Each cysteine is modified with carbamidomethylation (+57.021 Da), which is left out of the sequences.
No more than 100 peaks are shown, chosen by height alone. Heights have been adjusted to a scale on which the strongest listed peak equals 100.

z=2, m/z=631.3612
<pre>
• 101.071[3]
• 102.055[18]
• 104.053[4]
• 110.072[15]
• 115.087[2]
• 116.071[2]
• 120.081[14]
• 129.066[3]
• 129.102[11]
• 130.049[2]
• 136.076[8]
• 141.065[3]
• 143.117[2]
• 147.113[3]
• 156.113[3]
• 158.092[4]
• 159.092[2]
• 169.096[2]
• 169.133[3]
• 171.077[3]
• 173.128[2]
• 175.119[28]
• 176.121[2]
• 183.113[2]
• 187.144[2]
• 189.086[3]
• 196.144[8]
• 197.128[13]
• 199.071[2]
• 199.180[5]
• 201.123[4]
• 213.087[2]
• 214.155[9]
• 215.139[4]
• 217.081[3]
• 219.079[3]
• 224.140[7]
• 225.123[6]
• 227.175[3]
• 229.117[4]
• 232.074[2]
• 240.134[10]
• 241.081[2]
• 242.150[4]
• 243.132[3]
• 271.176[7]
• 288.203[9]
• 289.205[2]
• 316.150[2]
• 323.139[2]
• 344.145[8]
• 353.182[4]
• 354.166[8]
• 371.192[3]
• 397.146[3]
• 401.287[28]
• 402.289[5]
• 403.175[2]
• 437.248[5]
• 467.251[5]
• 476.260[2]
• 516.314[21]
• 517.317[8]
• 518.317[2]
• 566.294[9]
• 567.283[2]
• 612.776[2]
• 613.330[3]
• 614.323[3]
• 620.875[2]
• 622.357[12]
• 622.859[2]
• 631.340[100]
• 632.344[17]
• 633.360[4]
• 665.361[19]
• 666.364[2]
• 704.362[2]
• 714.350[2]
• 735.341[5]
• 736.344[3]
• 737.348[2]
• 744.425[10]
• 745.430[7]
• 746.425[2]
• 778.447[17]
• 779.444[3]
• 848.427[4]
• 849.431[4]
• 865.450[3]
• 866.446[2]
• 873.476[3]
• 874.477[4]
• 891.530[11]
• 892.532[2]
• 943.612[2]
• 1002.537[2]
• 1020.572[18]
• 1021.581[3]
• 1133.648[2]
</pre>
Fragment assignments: a1+ (101.071), imm(E) (102.055), imm(Y) (136.076), y1-NH3+ (158.092), y1+ (175.119), y1+ 13C (176.121), a2+ (214.155), b2-H2O+ (224.140), b2-NH3+ (225.123), b2+ (242.150), b3-H2O+ (353.182), b3-NH3+ (354.166), b3+ (371.192), y3+ (437.248), b4-NH3+ (467.251), y4+ (566.294), precursor-H2O++ (622.357), precursor-H2O++ 13C (622.859), y5+ (665.361), y5+ 13C (666.364), y6+ (778.447), y6+ 13C (779.444), y7+ (891.530), y7+ 13C (892.532), y8+ (1020.572), y8+ 13C (1021.581), y9+ (1133.648)
Leading candidate: QLELLVEYVR
Confidence in the match: 99%
Modifications: none
Calculated mass: 1260.7078 Da
Intensity explained: 33%
Cleavages seen: 8 of 9
Neutral mass: 1260.708 Da

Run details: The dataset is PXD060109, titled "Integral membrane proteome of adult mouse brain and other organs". The origin of the sample is Mus musculus. The sample: genotype: wild type; material: kidney; extract: integral membrane fraction (carbonate-extracted); time: adult. The digest was prepared with trypsin.